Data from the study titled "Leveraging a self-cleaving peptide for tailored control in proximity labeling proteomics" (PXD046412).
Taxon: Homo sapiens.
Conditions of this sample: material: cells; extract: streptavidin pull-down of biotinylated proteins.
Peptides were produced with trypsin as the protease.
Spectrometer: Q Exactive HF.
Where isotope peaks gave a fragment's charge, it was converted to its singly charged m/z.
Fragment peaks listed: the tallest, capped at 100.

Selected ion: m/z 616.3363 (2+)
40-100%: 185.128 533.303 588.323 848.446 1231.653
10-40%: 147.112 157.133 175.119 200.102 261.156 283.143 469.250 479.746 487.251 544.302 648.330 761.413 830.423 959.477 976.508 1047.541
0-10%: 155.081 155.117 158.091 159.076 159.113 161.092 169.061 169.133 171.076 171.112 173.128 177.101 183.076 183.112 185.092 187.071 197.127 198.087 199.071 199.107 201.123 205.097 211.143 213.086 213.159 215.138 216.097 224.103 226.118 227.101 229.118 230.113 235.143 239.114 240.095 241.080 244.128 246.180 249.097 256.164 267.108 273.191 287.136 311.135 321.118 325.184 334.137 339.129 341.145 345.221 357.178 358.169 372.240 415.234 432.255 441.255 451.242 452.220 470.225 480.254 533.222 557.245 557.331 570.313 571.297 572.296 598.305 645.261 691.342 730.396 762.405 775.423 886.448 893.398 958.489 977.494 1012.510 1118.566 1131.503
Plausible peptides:
* LAAQSLDTSGLR | 0.99
Modifications: none | Molecular formula: C51H90N16O19 | Monoisotopic mass: 1230.6568 Da | Intensity explained: 51% | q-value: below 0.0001 | Protein: Major centromere autoantigen B (CENPB, P07199) | Residues: 299-310 | Protein's organism: Homo sapiens | Residues the ladder does not order: L1-A2, G10-L11
Explained peaks: 157.133 is a2; 158.091 is y1-NH3; 171.112 is int(GL); 173.128 is int(SL-CO); 175.119 is y1; 183.112 is int(SL-H2O); 185.128 is b2; 198.087 is int(QS-H2O); 200.102 is int(AQ); 201.123 is int(SL); 216.097 is int(QS); 229.118 is int(LD); 256.164 is b3; 287.136 is int(AQS); 345.221 is y3; 358.169 is int(AAQS); 415.234 is y4-NH3; 432.255 is y4; 479.746 is y9-H2O 2+; 533.303 is y5; 648.330 is y6; 761.413 is y7; 848.446 is y8; 958.489 is y9-H2O; 959.477 is y9-NH3; 976.508 is y9; 1047.541 is y10